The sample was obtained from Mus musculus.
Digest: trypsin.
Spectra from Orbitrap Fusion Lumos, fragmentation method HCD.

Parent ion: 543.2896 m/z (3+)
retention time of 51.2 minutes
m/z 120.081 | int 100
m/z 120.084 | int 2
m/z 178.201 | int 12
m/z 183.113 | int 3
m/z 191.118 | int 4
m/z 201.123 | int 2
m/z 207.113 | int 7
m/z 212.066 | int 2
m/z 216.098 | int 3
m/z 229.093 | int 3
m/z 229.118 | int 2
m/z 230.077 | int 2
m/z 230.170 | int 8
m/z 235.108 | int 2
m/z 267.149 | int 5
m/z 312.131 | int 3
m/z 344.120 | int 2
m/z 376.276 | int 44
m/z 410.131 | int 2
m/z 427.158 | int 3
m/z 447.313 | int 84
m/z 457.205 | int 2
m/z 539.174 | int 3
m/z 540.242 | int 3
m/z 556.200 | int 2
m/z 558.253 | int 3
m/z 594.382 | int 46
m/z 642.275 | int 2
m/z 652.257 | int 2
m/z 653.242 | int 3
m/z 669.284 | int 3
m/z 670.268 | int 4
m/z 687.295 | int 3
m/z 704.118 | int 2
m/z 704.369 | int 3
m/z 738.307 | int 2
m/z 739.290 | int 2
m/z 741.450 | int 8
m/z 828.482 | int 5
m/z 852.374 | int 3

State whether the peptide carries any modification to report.
Yes - a TMT 6/10/11-plex tag on K12.

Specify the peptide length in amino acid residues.
Residues: 12.

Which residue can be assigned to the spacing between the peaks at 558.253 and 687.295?
The interval measures 129.042 and matches glutamate (E), residue mass 129.043.

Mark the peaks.
376.276 y1, 447.313 y2, 594.382 y3, 741.450 y4, 828.482 y5, 229.118 b2, 457.205 b4, 558.253 b5, 687.295 b6, 540.242 b5-18, 669.284 b6-18, 670.268 b6-17, 201.123 a2, 207.113 int(SF-28), 216.098 int(NT), 229.093 int(NN), 230.077 int(DN), 235.108 int(SF), 344.120 int(DNN), 120.081 imm(F), 230.170 intact tag

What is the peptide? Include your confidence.
* LDNNTELSFFAK[TMT6plex] (confidence 99%)

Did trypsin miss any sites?
None.

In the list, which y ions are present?
y1, y2, y3, y4 and y5.